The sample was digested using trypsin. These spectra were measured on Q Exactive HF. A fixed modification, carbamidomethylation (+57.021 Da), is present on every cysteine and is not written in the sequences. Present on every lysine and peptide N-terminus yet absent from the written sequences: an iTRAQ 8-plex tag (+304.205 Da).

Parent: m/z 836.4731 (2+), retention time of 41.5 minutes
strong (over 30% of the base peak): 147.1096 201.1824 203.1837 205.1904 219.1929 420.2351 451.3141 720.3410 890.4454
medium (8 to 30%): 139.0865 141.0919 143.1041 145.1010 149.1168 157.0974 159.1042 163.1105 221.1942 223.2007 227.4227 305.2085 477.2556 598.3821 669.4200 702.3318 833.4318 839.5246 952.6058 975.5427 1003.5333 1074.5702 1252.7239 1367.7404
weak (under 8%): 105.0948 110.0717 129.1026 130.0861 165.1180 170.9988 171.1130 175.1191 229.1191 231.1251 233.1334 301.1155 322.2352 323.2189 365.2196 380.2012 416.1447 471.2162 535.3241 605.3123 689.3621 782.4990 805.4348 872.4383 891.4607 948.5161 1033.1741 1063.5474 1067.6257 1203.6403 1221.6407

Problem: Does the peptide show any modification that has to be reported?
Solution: Yes, list deamidation on N1.

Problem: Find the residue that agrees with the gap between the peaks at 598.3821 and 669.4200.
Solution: Observed difference: 71.0379. Matching residue: alanine (A). Residue mass: 71.0371.

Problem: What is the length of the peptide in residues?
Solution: 10 residues.

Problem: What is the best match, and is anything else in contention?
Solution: {"N(deam)GQDLGIAFK": "99%"}

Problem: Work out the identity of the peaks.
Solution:
| m/z | ion |
|---|---|
| 420.24 | b1 |
| 890.45 | b6 |
| 720.34 | b4 |
| 451.31 | y1 |
| 669.42 | y3 |
| 598.38 | y2 |
| 1003.53 | b7 |
| 305.21 | whole tag |
| 833.43 | b5 |
| 839.52 | y5 |
| 1074.57 | b8 |
| 1252.72 | y9 |
| 702.33 | b4-H2O |
| 477.26 | b2 |
| 952.61 | y6 |
| 872.44 | b6-H2O |
| 605.31 | b3 |
| 805.43 | a5 |
| 1067.63 | y7 |
| 1221.64 | b9 |
| 782.50 | y4 |
| 1203.64 | b9-H2O |
| 171.11 | internal LG |

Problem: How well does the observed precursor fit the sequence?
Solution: Error in ppm: -8.2 (calculated m/z 836.4799).

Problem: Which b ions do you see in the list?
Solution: b1, b2, b3, b4, b5, b6, b7, b8 and b9.

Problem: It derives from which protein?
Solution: Heterogeneous nuclear ribonucleoprotein U (HNRNPU, A0A452DR33), residues 405 to 414 (shared; other genes: 1).